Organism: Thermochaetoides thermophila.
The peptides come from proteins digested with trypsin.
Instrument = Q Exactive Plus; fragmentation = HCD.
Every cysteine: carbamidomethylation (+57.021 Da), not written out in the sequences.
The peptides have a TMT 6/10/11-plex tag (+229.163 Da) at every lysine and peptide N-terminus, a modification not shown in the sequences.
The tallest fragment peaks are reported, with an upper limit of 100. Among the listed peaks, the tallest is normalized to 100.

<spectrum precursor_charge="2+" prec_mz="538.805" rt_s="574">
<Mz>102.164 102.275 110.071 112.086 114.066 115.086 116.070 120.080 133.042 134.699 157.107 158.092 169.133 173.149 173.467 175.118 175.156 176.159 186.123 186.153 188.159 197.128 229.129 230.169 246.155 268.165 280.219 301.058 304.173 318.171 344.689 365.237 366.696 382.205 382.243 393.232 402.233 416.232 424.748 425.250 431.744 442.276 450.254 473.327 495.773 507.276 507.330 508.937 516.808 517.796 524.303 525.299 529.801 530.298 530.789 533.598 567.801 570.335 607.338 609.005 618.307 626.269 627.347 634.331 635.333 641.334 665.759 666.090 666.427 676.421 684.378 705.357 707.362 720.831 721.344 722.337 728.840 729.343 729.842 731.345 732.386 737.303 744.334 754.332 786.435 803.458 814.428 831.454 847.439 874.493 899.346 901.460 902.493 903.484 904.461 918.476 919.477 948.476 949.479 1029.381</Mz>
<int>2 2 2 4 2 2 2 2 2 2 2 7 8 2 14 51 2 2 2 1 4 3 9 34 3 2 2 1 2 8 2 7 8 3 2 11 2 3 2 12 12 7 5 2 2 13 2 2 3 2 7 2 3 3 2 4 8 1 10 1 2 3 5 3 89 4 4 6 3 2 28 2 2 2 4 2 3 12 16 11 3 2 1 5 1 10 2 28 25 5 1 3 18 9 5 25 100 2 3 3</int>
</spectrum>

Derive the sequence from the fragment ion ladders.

The neutral mass is 1075.595 Da for the 2+ precursor at m/z 538.805.

y series read C-terminus first; origin at water plus a proton (19.018):
y1 175.118: +156.100 = R
y2 246.155: +71.037 = A
y4 442.276: +196.121 = tentatively P + V, order unknown
y5 570.335: +128.059 = Q
y 684.378: +114.043 = possibly N, or G + G
Subtract the last y ion from the whole peptide (MH+): 392.22 = Y with the terminal +229.16

b series, reading in from the N-terminus, initial value a proton (1.007):
b1 393.232: +392.225 = Y with the terminal +229.16
b2 450.254: +57.022 = G
b3 507.276: +57.022 = G
b4 635.333: +128.057 = Q
b5 732.386: +97.053 = P
b6 831.454: +99.068 = V
b7 902.493: +71.039 = A
Delta mass, final b ion to full peptide (MH+ minus water): 156.10 = R

The matching sequence is YGGQPVAR, which has a calculated mass of 1075.598 Da.

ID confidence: secure, 99%
Matched peaks: {"112.086": "immonium R-NH3", "157.107": "y1-H2O+", "158.092": "y1-NH3+", "175.118": "y1+", "229.129": "y2-NH3+", "230.169": "cleaved tag", "246.155": "y2+", "268.165": "int. PVA", "365.237": "a1+", "382.205": "int. GQPV", "393.232": "b1+", "425.250": "y4-NH3+", "442.276": "y4+", "450.254": "b2+", "507.276": "b3+", "529.801": "prec-H2O++", "530.298": "prec-H2O++ isotope", "570.335": "y5+", "607.338": "a4+", "618.307": "b4-NH3+", "635.333": "b4+", "684.378": "y7+", "732.386": "b5+", "803.458": "a6+", "814.428": "b6-NH3+", "831.454": "b6+", "874.493": "a7+", "902.493": "b7+"}